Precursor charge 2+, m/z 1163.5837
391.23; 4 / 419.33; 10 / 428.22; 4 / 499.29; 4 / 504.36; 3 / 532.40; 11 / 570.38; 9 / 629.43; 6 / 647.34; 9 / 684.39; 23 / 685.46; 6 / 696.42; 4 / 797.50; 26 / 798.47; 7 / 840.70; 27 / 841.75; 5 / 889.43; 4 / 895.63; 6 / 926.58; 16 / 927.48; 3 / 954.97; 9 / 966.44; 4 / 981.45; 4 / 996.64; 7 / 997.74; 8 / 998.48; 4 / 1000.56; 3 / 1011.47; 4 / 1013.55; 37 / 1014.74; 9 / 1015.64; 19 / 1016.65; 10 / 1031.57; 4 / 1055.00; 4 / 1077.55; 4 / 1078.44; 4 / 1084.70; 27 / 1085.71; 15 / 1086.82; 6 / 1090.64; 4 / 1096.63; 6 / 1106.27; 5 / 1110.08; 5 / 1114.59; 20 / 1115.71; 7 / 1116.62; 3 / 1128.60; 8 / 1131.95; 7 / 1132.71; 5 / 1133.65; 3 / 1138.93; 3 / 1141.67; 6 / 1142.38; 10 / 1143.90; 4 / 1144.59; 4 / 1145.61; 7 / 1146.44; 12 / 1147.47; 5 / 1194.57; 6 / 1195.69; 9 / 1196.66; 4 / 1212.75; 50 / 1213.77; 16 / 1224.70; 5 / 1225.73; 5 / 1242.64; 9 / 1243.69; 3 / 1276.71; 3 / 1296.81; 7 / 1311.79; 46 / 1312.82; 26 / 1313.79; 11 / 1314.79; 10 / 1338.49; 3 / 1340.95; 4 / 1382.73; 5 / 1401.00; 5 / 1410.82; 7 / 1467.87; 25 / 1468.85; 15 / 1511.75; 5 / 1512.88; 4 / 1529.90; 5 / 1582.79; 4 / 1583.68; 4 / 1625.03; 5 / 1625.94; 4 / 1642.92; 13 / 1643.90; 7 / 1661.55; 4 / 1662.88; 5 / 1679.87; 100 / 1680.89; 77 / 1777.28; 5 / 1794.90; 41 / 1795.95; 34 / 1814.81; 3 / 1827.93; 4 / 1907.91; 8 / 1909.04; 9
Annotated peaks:
m/z 499.29: y5
m/z 570.38: y6 +A
m/z 684.39: y7 +N
m/z 797.50: y8 +I
m/z 926.58: y9 +E
m/z 1013.55: y10 +S
m/z 1212.75: y12 +QA
m/z 1311.79: y13 +V
m/z 1410.82: y14 +V
m/z 1467.87: y15 +G
m/z 1582.79: y16 +D
m/z 1679.87: y17 +P
m/z 840.70: y17(2+)
m/z 1794.90: y18 +D
m/z 954.97: y19(2+) +I
m/z 419.33: b4
m/z 532.40: b5 +I
m/z 647.34: b6 +D
m/z 1015.64: b10
m/z 1114.59: b11 +V
m/z 1242.64: b12 +Q
m/z 1313.79: b13 +A
m/z 1529.90: b15 +SE
m/z 1642.92: b16 +I
m/z 1827.93: b18 +NA
m/z 996.64: y10-NH3
m/z 1195.69: y12-NH3
m/z 1662.88: y17-NH3
m/z 629.43: b6-H2O
m/z 1096.63: b11-H2O
m/z 1224.70: b12-H2O
m/z 1296.81: b13-NH3
m/z 1382.73: b14-H2O
m/z 1511.75: b15-H2O
m/z 1625.03: b16-H2O
m/z 391.23: a4
m/z 504.36: a5
m/z 1084.70: y11 or y21(2+)
m/z 685.46: y7 iso1
m/z 798.47: y8 iso1
m/z 927.48: y9 iso1
m/z 1014.74: y10 iso1
m/z 1016.65: b10 iso1
m/z 1115.71: b11 iso1
m/z 1196.66: y12-NH3 iso1
m/z 1213.77: y12 iso1
m/z 1243.69: b12 iso1
m/z 1312.82: y13 iso1
m/z 1314.79: b13 iso1
m/z 1468.85: y15 iso1
m/z 1583.68: y16 iso1
m/z 1643.90: b16 iso1
m/z 1680.89: y17 iso1
m/z 1795.95: y18 iso1
Candidate peptides:
#1 GTFIIDPDGVVQASEINAD(-h2o)GIGR, likely, 80%
Measured neutral mass: 2325.153 Da

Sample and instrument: The sample is from Staphylococcus aureus subsp. aureus str. Newman. Peptides were produced with trypsin as the protease. Fragmentation used: CID. Fragment masses are of low resolution, good to about 0.5 m/z.